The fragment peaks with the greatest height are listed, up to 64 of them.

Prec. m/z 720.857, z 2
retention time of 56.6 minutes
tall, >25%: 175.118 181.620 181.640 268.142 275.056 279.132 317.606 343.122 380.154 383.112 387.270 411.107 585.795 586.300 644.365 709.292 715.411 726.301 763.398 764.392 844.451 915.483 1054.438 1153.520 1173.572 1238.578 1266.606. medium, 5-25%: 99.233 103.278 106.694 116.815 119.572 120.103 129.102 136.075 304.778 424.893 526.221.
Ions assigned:
y1 175.118
b2 268.142
b3-17 380.154
y3 387.270
b4 526.221
y6 644.365
y7 715.411
b6 726.301
y8 844.451
y9 915.483
b10 1054.438
b11 1153.520
y11 1173.572
b12 1266.606
Suggested sequence: [-17.0265]-QREEAEAAGEVLR
Certainty: almost certain
Mods: cyclisation to pyroglutamate on the N-terminus; Explained intensity: 49%; Observed mass: 1439.699 Da

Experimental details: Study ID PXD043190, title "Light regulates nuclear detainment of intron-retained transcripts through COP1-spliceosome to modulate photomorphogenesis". Sample: Arabidopsis thaliana. Experimental condition: genotype: DCS2 overexpression (YFP tag); treatment: immunoprecipitation bait DCS2 (YFP tag). The protein sample was treated with trypsin for digestion. Acquired on Orbitrap Fusion with HCD.